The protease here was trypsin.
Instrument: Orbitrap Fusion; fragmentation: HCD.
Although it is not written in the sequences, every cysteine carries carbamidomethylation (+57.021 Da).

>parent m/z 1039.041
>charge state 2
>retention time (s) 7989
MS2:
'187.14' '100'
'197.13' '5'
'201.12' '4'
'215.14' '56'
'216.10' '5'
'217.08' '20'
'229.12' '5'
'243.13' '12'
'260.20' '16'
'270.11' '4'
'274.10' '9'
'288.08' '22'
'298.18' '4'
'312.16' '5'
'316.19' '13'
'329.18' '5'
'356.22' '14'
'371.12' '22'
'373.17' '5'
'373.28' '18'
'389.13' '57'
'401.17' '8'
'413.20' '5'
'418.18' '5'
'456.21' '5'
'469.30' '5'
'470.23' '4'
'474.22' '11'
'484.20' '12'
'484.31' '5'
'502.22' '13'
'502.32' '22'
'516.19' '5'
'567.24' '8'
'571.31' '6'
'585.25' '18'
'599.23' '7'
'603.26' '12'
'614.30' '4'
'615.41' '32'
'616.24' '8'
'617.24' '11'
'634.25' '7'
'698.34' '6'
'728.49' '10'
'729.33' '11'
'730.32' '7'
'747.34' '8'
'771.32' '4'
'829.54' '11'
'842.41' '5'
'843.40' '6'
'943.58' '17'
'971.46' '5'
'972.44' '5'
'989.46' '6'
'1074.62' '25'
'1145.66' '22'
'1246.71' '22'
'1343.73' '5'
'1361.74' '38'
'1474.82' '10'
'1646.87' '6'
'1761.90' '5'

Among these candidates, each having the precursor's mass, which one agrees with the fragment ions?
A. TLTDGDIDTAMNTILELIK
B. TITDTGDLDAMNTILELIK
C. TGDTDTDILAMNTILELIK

Option A. Matched b and y ions per candidate: 17 for A, 13 for B and 10 for C.

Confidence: 99%
Peak annotations:
* 260.20 = y2 +IK
* 373.28 = y3 +L
* 502.32 = y4 +E
* 615.41 = y5 +L
* 728.49 = y6 +I
* 829.54 = y7 +T
* 943.58 = y8 +N
* 1074.62 = y9 +M
* 1145.66 = y10 +A
* 1246.71 = y11 +T
* 1361.74 = y12 +D
* 1474.82 = y13 +I
* 1646.87 = y15 +GD
* 1761.90 = y16 +D
* 215.14 = b2 +TL
* 316.19 = b3 +T
* 603.26 = b6 +DGD
* 484.31 = y4-18
* 1343.73 = y12-18
* 197.13 = b2-18
* 298.18 = b3-18
* 413.20 = b4-18
* 470.23 = b5-18
* 585.25 = b6-18
* 698.34 = b7-18
* 187.14 = a2
* 201.12 = DI-28 internal
* 216.10 = NT internal
* 217.08 = TD internal
* 229.12 = DI internal
* 243.13 = LE internal
* 274.10 = TDG internal
* 288.08 = DGD internal
* 329.18 = NTI internal
* 356.22 = ILE internal
* 389.13 = TDGD internal
* 401.17 = DGDI internal
* 418.18 = TAMN internal
* 469.30 = ILEL internal